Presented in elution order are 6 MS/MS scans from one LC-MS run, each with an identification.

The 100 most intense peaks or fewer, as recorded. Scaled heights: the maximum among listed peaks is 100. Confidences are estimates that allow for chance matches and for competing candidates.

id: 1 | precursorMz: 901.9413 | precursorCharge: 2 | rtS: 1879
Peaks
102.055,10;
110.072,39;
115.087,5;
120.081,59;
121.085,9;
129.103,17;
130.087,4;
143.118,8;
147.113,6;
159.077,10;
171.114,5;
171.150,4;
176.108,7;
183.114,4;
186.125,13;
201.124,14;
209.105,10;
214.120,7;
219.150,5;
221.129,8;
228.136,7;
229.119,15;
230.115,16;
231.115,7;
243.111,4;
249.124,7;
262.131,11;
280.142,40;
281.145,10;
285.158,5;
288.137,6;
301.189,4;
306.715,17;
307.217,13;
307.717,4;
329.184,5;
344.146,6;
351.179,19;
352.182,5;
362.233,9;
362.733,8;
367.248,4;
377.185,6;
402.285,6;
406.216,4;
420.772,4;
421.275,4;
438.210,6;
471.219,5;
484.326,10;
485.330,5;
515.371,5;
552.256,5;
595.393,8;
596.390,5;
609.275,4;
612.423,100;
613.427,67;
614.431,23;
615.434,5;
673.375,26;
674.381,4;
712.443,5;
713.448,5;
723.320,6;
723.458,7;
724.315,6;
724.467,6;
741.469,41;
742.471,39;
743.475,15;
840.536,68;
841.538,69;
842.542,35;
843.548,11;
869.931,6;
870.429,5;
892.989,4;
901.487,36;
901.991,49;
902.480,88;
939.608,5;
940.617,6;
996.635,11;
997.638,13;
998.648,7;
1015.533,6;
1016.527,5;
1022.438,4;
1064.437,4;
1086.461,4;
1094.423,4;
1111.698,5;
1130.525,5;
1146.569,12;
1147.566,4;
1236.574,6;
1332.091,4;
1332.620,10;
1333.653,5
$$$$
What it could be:
1. VENQWMENVPAVQMK	highly likely
Fragment annotation: 102.055 immonium E, 129.103 y1-H2O, 130.087 y1-NH3, 147.113 y1, 201.124 a2, 229.119 b2, 406.216 y3, 471.219 b4, 673.375 y6, 674.381 y6 isotope, 1015.533 y9, 1146.569 y10, 1147.566 y10 isotope

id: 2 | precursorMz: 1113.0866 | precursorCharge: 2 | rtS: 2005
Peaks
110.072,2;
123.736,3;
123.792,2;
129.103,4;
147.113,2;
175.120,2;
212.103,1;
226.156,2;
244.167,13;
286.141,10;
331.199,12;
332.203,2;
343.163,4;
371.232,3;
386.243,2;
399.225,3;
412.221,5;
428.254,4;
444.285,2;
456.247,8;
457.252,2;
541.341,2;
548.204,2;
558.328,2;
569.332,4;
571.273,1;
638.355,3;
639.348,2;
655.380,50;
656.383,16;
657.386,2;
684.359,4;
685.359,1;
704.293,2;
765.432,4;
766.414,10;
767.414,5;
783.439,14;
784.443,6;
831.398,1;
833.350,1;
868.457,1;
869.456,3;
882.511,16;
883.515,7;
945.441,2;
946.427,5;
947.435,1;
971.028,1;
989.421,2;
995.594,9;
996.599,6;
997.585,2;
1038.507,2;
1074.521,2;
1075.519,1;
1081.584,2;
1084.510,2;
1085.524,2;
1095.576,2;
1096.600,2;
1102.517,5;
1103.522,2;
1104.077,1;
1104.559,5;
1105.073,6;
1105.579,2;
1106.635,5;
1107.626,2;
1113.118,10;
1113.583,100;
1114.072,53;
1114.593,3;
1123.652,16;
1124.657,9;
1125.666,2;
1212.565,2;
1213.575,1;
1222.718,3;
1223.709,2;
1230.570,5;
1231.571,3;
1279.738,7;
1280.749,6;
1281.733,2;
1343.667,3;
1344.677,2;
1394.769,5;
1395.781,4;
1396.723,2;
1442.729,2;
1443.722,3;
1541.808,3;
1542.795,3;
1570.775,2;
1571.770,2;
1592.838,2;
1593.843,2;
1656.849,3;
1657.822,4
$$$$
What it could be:
1. IGDLGLDM[+15.9949]DGVQIVQPNLSPK	almost certain
Fragment annotation: 129.103 y1-H2O, 147.113 y1, 212.103 int PN, 226.156 y2-H2O, 244.167 y2, 286.141 b3, 331.199 y3, 332.203 y3 isotope, 343.163 int GDLG, 371.232 a4, 399.225 b4, 412.221 int PNLS, 428.254 a5, 444.285 y4, 456.247 b5, 457.252 b5 isotope, 541.341 a6, 558.328 y5, 569.332 b6, 638.355 y6-NH3, 655.380 y6, 656.383 y6 isotope, 657.386 y6 2nd isotope, 684.359 b7, 685.359 b7 isotope, 765.432 y7-H2O, 766.414 y7-NH3, 767.414 y7-NH3 isotope, 783.439 y7, 784.443 y7 isotope, 831.398 b8, 882.511 y8, 883.515 y8 isotope, 946.427 b9, 947.435 b9 isotope, 995.594 y9, 996.599 y9 isotope, 1074.521 a11, 1075.519 a11 isotope, 1084.510 b11-H2O, 1102.517 b11, 1103.522 b11 isotope, 1104.077 parent-H2O^2, 1104.559 parent-NH3^2, 1106.635 y10-NH3, 1123.652 y10, 1124.657 y10 isotope, 1125.666 y10 2nd isotope, 1212.565 b12-H2O, 1213.575 b12-H2O isotope, 1222.718 y11, 1230.570 b12, 1231.571 b12 isotope, 1279.738 y12, 1280.749 y12 isotope, 1343.667 b13, 1344.677 b13 isotope, 1394.769 y13, 1395.781 y13 isotope, 1442.729 b14, 1443.722 b14 isotope, 1541.808 y14, 1542.795 a15, 1570.775 b15, 1571.770 b15 isotope, 1592.838 y15-CH4SO, 1593.843 y15-CH4SO isotope, 1656.849 y15

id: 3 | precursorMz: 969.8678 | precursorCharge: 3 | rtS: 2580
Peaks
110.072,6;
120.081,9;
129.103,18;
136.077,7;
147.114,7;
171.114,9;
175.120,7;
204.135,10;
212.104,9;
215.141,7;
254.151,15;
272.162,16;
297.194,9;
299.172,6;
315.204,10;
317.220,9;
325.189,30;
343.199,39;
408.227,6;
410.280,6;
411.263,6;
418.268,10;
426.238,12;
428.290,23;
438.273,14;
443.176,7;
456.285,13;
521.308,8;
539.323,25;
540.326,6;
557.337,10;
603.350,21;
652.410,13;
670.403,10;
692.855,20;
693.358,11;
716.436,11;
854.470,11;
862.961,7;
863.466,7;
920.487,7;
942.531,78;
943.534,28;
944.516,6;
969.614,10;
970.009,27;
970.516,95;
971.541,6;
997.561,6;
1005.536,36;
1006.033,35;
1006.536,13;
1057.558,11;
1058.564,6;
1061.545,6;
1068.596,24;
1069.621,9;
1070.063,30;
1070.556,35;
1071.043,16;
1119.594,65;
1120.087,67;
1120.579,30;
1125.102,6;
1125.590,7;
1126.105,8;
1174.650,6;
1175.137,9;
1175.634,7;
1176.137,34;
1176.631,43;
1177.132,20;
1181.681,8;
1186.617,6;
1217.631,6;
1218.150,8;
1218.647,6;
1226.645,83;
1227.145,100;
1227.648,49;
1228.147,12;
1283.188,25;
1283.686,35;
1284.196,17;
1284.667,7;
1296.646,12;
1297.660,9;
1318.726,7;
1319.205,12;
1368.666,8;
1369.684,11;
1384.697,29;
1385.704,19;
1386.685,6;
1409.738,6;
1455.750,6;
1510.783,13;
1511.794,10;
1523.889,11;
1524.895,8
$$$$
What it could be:
1. LGTAITIVEGLDRLAPTEDPEIGQTLGK	almost certain
Fragment annotation: 129.103 y1-H2O, 147.114 y1, 171.114 b2, 204.135 y2, 215.141 int IT, 254.151 b3-H2O, 272.162 b3, 299.172 int IGQ, 315.204 a4, 317.220 y3, 325.189 b4-H2O, 343.199 b4, 418.268 y4, 428.290 a5, 438.273 b5-H2O, 443.176 int PTED, 456.285 b5, 539.323 b6-H2O, 540.326 b6-H2O isotope, 557.337 b6, 603.350 y6, 652.410 b7-H2O, 692.855 y13^2, 693.358 y13^2 isotope, 716.436 y7, 854.470 y16-NH3^2, 862.961 y16^2, 863.466 y16^2 isotope, 920.487 y17^2, 942.531 y9, 943.534 y9 isotope, 1005.536 y19^2, 1006.033 y19^2 isotope, 1006.536 y19^2 2nd isotope, 1057.558 y10, 1058.564 y10 isotope, 1061.545 y20-NH3^2, 1070.063 y20^2, 1070.556 y20^2 isotope, 1119.594 y21^2, 1120.087 y21^2 isotope, 1176.137 y22^2, 1176.631 y22^2 isotope, 1177.132 y22^2 2nd isotope, 1186.617 y11, 1217.631 y23-H2O^2, 1218.150 y23-NH3^2, 1218.647 y23-NH3^2 isotope, 1226.645 y23^2, 1227.145 y23^2 isotope, 1227.648 y23^2 2nd isotope, 1228.147 y23^2 3rd isotope, 1283.188 y24^2, 1283.686 y24^2 isotope, 1284.196 y24^2 2nd isotope, 1318.726 y25^2, 1384.697 y13, 1385.704 y13 isotope, 1455.750 y14, 1523.889 b15, 1524.895 b15 isotope

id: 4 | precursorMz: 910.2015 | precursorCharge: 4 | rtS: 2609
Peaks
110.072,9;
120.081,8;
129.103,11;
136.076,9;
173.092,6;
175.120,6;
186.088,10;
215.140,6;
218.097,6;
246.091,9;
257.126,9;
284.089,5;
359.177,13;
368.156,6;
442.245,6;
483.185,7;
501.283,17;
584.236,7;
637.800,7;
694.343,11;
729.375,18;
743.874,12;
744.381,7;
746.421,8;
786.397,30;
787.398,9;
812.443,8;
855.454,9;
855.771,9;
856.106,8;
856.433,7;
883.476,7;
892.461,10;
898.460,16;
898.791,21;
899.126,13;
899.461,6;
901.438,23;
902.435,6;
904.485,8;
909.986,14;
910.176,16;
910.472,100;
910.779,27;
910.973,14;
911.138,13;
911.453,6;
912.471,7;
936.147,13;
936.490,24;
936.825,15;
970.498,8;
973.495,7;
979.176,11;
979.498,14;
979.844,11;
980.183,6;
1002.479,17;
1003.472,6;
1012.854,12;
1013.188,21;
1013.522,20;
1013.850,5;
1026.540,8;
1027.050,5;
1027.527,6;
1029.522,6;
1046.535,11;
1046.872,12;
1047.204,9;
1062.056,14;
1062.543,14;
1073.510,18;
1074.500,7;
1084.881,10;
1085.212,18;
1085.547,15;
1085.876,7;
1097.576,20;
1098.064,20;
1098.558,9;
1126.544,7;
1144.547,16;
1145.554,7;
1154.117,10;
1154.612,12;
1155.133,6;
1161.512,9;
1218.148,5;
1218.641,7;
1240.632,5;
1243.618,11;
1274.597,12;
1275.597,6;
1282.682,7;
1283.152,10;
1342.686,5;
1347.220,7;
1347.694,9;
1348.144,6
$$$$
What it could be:
1. EAGQDTTELEEQLAALDAERAEAALEHSVAGSIGR	almost certain
Fragment annotation: 110.072 immonium H, 173.092 a2, 175.120 y1, 257.126 int AGQ, 368.156 b4-H2O, 442.245 y9^2, 483.185 b5-H2O, 584.236 b6-H2O, 746.421 y8, 812.443 y16^2, 855.454 y25^3, 883.476 y9, 898.460 y26^3, 898.791 y26^3 isotope, 899.126 y26^3 2nd isotope, 899.461 y26^3 3rd isotope, 912.471 y18^2, 936.147 y27^3, 979.176 y28^3, 1012.854 y29^3, 1013.188 y29^3 isotope, 1013.522 y29^3 2nd isotope, 1013.850 y29^3 3rd isotope, 1026.540 y20^2, 1027.050 y20^2 isotope, 1046.535 y30^3, 1046.872 y30^3 isotope, 1047.204 y30^3 2nd isotope, 1062.056 y21^2, 1084.881 y31^3, 1085.212 y31^3 isotope, 1085.547 y31^3 2nd isotope, 1085.876 y31^3 3rd isotope, 1097.576 y22^2, 1154.117 y23^2, 1154.612 y23^2 isotope, 1218.148 y24^2, 1218.641 y24^2 isotope, 1282.682 y25^2
Further peaks fit a co-eluting peptide: NMITGAAQMDGAIIVVAATDGPMPQTR (3+), giving 246.091 b2, 359.177 b3, 501.283 y4, 729.375 y6, 786.397 y7, 1002.479 y9, 1073.510 y10, 1144.547 y11, 1161.512 b12, 1243.618 y12, 1274.597 b13, 1342.686 y13

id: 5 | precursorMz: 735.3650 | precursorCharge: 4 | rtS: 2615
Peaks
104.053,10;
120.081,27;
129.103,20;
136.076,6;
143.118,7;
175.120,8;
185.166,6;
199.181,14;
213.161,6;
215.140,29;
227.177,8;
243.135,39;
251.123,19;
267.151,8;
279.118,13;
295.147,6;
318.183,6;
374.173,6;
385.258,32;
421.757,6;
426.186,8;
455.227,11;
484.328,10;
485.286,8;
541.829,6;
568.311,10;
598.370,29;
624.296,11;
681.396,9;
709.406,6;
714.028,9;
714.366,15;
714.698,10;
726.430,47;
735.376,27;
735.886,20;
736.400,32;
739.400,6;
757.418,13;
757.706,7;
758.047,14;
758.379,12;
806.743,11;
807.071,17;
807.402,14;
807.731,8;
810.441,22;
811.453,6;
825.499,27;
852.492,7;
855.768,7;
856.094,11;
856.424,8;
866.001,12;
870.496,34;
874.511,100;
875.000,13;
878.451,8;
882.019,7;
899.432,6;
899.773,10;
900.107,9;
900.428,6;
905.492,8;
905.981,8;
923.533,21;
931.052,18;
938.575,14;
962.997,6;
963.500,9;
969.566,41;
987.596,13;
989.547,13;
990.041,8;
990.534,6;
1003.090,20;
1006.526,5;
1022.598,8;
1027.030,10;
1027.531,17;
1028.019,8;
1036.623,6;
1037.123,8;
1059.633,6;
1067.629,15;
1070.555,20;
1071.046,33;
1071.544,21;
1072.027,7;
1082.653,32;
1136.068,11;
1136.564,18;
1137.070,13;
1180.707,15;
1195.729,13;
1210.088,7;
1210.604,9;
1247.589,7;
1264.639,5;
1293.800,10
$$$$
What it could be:
1. LEMFFMSGADAGKFTEAVKEMTDRVK	highly likely
Fragment annotation: 104.053 immonium M, 120.081 immonium F, 129.103 y1-H2O, 215.140 a2, 243.135 b2, 374.173 b3, 385.258 y3-NH3, 426.186 int MFF, 714.028 y20^3, 714.366 y20^3 isotope, 714.698 y20^3 2nd isotope, 757.706 y21^3, 758.047 y21^3 isotope, 758.379 y21^3 2nd isotope, 806.743 y22^3, 807.071 y22^3 isotope, 807.402 y22^3 2nd isotope, 807.731 y22^3 3rd isotope, 855.768 y23^3, 878.451 y7, 899.432 y24^3, 899.773 y24^3 isotope, 900.107 y24^3 2nd isotope, 905.492 y16^2, 962.997 y17^2, 963.500 y17^2 isotope, 1006.526 y8, 1027.030 y19^2, 1027.531 y19^2 isotope, 1070.555 y20^2, 1136.068 y21^2, 1136.564 y21^2 isotope, 1137.070 y21^2 2nd isotope

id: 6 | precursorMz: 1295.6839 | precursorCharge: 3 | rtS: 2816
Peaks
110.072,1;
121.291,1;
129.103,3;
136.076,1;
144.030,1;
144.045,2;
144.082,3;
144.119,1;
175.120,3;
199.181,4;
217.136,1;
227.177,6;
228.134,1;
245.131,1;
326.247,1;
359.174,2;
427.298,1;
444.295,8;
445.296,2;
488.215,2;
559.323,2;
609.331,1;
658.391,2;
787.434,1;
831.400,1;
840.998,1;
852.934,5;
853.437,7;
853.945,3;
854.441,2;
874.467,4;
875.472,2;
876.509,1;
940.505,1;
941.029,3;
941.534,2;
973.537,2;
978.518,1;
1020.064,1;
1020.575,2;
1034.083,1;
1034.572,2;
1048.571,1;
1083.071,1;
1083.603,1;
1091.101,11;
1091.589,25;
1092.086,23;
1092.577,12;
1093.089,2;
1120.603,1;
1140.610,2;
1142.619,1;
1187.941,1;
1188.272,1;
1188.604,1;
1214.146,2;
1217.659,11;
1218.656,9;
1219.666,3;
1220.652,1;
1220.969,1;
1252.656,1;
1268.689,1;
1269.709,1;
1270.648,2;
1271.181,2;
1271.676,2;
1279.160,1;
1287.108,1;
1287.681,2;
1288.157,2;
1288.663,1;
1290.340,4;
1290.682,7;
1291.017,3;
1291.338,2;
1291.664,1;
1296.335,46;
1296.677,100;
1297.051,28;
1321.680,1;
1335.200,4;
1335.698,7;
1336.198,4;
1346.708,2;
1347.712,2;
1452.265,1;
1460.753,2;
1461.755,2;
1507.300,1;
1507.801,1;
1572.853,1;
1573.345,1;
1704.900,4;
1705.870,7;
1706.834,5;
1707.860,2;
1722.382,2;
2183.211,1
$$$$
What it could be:
1. LLVTEGEEIRKGQILAEWDPFNEPFVSEVDGVIR	almost certain
Fragment annotation: 175.120 y1, 199.181 a2, 227.177 b2, 326.247 b3, 359.174 int PFN, 427.298 b4, 444.295 y4, 445.296 y4 isotope, 488.215 int PFNE, 559.323 y5, 609.331 y11^2, 658.391 y6, 787.434 y7, 852.934 y15^2, 853.437 b8-H2O, 854.441 b8-H2O isotope, 874.467 y8, 875.472 y8 isotope, 973.537 y9, 1091.101 b19^2, 1120.603 y10, 1217.659 y11, 1218.656 y11 isotope, 1219.666 y11 2nd isotope, 1346.708 y12, 1347.712 y12 isotope, 1460.753 y13, 1461.755 y13 isotope

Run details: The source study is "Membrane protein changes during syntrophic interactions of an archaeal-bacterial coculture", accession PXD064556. The study's record names Nitratidesulfovibrio vulgaris str. Hildenborough and Methanococcus maripaludis S2. Recorded for this sample: material: whole cells; medium: CCMA medium, anaerobic, 37 °C; time: stationary phase. The protein sample was treated with trypsin for digestion. The instrument was Orbitrap Exploris 480, and the fragmentation method was HCD.